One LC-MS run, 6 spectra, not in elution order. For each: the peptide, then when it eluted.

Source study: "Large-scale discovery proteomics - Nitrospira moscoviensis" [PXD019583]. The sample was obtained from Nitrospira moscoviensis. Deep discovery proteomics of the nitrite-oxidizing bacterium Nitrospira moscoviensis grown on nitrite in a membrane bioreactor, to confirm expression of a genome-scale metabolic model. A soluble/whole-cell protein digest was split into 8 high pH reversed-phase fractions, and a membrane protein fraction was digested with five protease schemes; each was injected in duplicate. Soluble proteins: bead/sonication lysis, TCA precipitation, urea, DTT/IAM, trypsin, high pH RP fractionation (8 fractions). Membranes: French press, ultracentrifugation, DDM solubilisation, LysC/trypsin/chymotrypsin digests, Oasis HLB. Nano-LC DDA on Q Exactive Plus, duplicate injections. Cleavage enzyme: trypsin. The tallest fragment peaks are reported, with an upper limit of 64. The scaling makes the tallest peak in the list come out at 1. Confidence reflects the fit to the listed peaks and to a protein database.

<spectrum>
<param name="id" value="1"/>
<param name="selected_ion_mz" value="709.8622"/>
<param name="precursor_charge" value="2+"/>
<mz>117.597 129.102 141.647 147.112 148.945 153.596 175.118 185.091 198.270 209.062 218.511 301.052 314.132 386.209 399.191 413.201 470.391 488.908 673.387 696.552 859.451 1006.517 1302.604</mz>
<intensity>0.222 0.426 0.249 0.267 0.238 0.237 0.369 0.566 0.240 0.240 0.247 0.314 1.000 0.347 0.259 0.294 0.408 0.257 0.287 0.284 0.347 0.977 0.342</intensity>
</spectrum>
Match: SPEVFADEAAVKR, firm, 99%
Interpreted peaks: 314.132 is b3, 1006.517 is y9, 185.091 is b2, 175.118 is y1, 859.451 is y8, 386.209 is y7-17(2+), 413.201 is b4, 673.387 is y6
Recorded at 35.5 min

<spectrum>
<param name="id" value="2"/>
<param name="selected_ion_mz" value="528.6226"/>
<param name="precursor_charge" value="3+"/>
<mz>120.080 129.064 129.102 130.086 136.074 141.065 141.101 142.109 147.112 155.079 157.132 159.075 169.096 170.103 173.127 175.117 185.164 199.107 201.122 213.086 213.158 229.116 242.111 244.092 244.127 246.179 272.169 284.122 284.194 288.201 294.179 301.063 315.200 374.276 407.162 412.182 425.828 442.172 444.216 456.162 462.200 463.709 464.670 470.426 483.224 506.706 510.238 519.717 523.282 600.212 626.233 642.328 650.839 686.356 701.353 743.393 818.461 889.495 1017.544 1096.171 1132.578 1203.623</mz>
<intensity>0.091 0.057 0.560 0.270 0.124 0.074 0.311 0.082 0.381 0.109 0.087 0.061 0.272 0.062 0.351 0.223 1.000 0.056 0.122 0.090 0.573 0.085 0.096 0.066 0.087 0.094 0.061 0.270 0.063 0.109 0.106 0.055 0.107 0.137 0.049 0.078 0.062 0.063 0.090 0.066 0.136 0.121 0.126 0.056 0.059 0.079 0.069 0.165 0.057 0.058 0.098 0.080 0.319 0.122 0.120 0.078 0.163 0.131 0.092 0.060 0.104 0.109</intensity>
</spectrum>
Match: VLAPADQATEVDKVK, firm, 99%
Interpreted peaks: 185.164 is a2, 213.158 is b2, 129.102 is y1-18, 147.112 is y1, 650.839 is y12(2+), 284.122 is internal PAD, 130.086 is y1-17, 818.461 is y7, 374.276 is y3, 889.495 is y8, 686.356 is y13(2+), 1203.623 is y11, 1132.578 is y10, 246.179 is y2, 1017.544 is y9, 642.328 is y12-17(2+), 412.182 is internal PADQ, 284.194 is b3
Recorded at 34.3 min

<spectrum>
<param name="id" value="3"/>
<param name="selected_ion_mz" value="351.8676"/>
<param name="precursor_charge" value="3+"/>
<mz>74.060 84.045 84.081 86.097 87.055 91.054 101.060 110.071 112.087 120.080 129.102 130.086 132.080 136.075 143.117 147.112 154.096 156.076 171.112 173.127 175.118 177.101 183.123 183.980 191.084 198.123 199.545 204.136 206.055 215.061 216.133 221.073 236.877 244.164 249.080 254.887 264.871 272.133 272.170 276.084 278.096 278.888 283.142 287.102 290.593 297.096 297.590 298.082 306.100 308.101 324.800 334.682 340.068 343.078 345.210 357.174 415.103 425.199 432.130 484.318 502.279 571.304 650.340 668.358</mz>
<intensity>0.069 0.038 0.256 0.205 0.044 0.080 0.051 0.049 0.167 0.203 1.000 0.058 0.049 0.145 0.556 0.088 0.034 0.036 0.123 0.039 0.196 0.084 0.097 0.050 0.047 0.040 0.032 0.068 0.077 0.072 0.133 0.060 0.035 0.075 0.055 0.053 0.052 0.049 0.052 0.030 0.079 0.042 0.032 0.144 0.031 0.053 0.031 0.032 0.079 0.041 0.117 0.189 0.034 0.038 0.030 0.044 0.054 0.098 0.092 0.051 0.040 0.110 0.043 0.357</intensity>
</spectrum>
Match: AVSKPPETPK, firm, 99%
Interpreted peaks: 129.102 is y1-18, 143.117 is a2, 668.358 is y6, 84.081 is Imm-K-17, 334.682 is y6(2+), 171.112 is b2, 571.304 is y5, 425.199 is internal PPET, 147.112 is y1, 244.164 is y2, 74.060 is y1(2+), 130.086 is y1-17, 650.340 is y6-18, 84.045 is Imm-E-18, 345.210 is y3
Recorded at 8.8 min

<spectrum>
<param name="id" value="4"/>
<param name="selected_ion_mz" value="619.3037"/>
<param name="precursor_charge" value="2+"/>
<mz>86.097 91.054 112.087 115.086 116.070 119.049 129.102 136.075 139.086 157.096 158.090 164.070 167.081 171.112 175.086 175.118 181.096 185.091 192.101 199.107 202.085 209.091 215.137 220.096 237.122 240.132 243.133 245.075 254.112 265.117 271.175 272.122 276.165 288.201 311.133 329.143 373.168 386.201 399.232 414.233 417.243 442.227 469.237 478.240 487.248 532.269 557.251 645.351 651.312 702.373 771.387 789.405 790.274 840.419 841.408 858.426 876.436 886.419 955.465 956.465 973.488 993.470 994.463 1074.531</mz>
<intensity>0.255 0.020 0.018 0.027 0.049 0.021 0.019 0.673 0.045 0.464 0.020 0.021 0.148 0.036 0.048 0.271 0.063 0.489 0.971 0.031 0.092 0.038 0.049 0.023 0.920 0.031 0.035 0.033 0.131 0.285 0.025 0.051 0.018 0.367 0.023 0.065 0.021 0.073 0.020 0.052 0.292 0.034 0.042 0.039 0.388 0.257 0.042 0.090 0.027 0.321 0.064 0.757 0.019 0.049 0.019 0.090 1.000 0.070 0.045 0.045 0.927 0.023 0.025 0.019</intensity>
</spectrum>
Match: YTPSSGIDELR, firm, 99%
Interpreted peaks: 876.436 is y8, 973.488 is y9, 237.122 is a2, 789.405 is y7, 136.075 is Imm-Y, 185.091 is internal PS, 157.096 is internal PS-28, 487.248 is y9(2+), 288.201 is y2, 702.373 is y6, 417.243 is y3, 265.117 is b2, 175.118 is y1, 532.269 is y4, 86.097 is Imm-L/I, 167.081 is internal PS-18, 254.112 is internal PSS-18, 858.426 is y8-18, 645.351 is y5, 386.201 is y7-18(2+), 329.143 is internal PSSG, 771.387 is y7-18, 181.096 is internal TP-18, 272.122 is internal PSS, 215.137 is internal EL-28, 956.465 is y9-17, 557.251 is internal PSSGID, 478.240 is y9-18(2+), 171.112 is internal GI, 243.133 is internal EL, 442.227 is internal PSSGI, 245.075 is internal DE, 199.107 is internal TP, 271.175 is y2-17, 373.168 is internal TPSS, 399.232 is y3-18, 158.090 is y1-17, 1074.531 is y10, 112.087 is Imm-R-17
Recorded at 43.7 min

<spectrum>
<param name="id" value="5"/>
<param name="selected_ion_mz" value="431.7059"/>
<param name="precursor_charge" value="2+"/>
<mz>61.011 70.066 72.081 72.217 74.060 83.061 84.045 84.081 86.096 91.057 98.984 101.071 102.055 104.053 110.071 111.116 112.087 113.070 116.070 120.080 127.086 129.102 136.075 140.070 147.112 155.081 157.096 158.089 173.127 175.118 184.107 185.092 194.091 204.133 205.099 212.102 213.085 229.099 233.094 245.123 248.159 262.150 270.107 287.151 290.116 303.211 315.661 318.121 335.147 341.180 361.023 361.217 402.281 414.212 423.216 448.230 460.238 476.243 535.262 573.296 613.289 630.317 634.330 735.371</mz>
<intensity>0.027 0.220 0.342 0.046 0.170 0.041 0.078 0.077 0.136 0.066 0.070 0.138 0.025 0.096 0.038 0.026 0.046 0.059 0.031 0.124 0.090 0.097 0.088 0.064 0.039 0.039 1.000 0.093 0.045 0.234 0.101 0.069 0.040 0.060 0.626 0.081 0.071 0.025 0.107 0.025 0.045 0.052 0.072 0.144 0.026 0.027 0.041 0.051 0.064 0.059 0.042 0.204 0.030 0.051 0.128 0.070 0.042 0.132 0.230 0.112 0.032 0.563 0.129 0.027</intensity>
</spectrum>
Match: TMGPDVSR, firm, 99%
Interpreted peaks: 205.099 is a2, 630.317 is y6, 72.081 is Imm-V, 175.118 is y1, 70.066 is Imm-P, 361.217 is y3, 74.060 is a1, 287.151 is y5(2+), 476.243 is y4, 573.296 is y5, 233.094 is b2, 104.053 is Imm-M, 158.089 is y1-17, 127.086 is internal GP-28, 270.107 is internal GPD, 213.085 is internal PD, 185.092 is internal PD-28, 262.150 is y2, 112.087 is Imm-R-17, 315.661 is y6(2+), 155.081 is internal GP, 613.289 is y6-17, 290.116 is b3, 245.123 is y2-17
Recorded at 16.9 min

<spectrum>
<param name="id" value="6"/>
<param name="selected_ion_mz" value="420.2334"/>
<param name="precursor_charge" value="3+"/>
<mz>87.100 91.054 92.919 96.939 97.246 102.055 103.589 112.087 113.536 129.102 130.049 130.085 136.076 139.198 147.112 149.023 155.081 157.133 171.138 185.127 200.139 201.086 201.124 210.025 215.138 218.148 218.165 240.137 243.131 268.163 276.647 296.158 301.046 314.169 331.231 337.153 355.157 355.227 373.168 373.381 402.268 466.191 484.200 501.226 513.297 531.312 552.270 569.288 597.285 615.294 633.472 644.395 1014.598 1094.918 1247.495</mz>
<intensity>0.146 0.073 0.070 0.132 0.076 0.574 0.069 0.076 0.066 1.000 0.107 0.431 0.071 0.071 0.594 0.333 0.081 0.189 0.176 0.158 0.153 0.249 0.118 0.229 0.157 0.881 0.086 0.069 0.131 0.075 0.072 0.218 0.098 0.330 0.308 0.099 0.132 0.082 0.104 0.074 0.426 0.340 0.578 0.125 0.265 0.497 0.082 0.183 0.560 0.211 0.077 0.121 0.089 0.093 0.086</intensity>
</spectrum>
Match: EDKEILEALAK, firm, 99%
Interpreted peaks: 129.102 is y1-18, 218.148 is y2, 147.112 is y1, 484.200 is b4-18, 102.055 is a1, 597.285 is b5-18, 531.312 is y5, 130.085 is y1-17, 402.268 is y4, 314.169 is internal LEA, 331.231 is y3, 513.297 is y5-18, 201.086 is internal EA, 296.158 is internal LEA-18, 615.294 is b5, 157.133 is internal AL-28, 185.127 is internal AL, 215.138 is internal EI-28, 200.139 is y2-18, 355.157 is b3-18, 243.131 is internal EI, 644.395 is y6, 201.124 is y2-17, 373.168 is b3
Recorded at 48.1 min